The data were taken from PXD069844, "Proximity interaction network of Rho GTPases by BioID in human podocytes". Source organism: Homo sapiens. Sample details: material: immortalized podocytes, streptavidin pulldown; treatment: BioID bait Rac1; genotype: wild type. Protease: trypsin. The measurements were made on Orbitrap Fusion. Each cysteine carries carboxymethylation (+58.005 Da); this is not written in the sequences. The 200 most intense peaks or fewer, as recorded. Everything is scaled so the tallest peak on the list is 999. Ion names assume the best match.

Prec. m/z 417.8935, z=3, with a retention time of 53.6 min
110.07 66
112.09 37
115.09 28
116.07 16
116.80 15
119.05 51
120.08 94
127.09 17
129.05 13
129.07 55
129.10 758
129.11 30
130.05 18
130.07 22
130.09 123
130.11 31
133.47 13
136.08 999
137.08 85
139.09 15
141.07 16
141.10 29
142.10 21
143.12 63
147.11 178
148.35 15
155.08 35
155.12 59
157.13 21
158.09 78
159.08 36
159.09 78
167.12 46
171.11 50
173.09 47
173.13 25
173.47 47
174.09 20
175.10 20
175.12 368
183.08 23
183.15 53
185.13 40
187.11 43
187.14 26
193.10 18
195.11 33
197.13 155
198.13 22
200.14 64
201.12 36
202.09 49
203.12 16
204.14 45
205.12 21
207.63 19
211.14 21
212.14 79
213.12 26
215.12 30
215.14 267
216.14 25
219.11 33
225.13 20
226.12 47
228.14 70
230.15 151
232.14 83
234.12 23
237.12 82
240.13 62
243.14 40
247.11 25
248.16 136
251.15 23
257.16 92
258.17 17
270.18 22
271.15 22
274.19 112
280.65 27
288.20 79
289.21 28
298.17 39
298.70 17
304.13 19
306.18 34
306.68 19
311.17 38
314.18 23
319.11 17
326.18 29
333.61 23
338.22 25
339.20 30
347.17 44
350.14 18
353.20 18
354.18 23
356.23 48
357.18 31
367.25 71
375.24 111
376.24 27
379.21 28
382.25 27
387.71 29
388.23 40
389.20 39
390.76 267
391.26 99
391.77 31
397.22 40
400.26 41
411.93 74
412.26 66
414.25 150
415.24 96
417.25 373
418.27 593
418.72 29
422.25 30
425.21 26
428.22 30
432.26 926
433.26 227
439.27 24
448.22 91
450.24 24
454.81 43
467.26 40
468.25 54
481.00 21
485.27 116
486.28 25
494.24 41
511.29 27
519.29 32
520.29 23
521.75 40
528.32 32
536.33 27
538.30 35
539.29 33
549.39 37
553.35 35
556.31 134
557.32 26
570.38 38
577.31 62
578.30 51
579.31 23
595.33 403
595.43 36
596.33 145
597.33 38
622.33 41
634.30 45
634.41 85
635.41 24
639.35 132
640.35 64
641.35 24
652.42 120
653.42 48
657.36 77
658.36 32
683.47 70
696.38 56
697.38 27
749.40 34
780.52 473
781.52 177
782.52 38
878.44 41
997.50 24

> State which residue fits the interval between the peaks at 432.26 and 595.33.
The match is tyrosine (Y): gap 163.07, residue mass 163.06.

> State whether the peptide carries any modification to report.
No modifications to list.

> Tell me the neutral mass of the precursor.
A neutral mass of 1250.659 Da follows from (m/z − 1.00728) × 3.

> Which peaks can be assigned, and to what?
* 175.12 = y1+
* 274.19 = y2+
* 375.24 = y3+
* 432.26 = y4+
* 595.33 = y5+
* 298.17 = y5++
* 696.38 = y6+
* 356.23 = b3+
* 485.27 = b4+
* 243.14 = b4++
* 556.31 = b5+
* 657.36 = b6+
* 539.29 = b10++
* 158.09 = y1-NH3+
* 257.16 = y2-NH3+
* 414.25 = y4-H2O+
* 415.24 = y4-NH3+
* 207.63 = y4-H2O++
* 577.31 = y5-H2O+
* 578.30 = y5-NH3+
* 749.40 = y7-H2O+
* 878.44 = y8-H2O+
* 226.12 = b2-NH3+
* 338.22 = b3-H2O+
* 339.20 = b3-NH3+
* 467.26 = b4-H2O+
* 468.25 = b4-NH3+
* 538.30 = b5-H2O+
* 639.35 = b6-H2O+
* 640.35 = b6-NH3+
* 528.32 = a5+
* 141.07 = int GT-H2O
* 155.08 = int AT-H2O
* 159.08 = int GT
* 173.09 = int AT
* 173.13 = int TV-CO
* 200.14 = int NL-CO
* 201.12 = int TV
* 228.14 = int NL
* 357.18 = int NLE
* 428.22 = int NLEA
* 112.09 = R-NH3 immonium
* 129.11 = R immonium
* 136.08 = Y immonium
* 137.08 = Y immonium M+1
* 258.17 = y2-NH3+ M+1
* 376.24 = y3+ M+1
* 433.26 = y4+ M+1
* 486.28 = b4+ M+1
* 579.31 = y5-NH3+ M+1
* 596.33 = y5+ M+1
* 597.33 = y5+ M+2
* 641.35 = b6-NH3+ M+1
* 658.36 = b6+ M+1
* 697.38 = y6+ M+1

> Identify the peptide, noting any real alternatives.
KNLEATYGTVR (99%)

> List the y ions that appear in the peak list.
y1, y2, y3, y4, y5 and y6.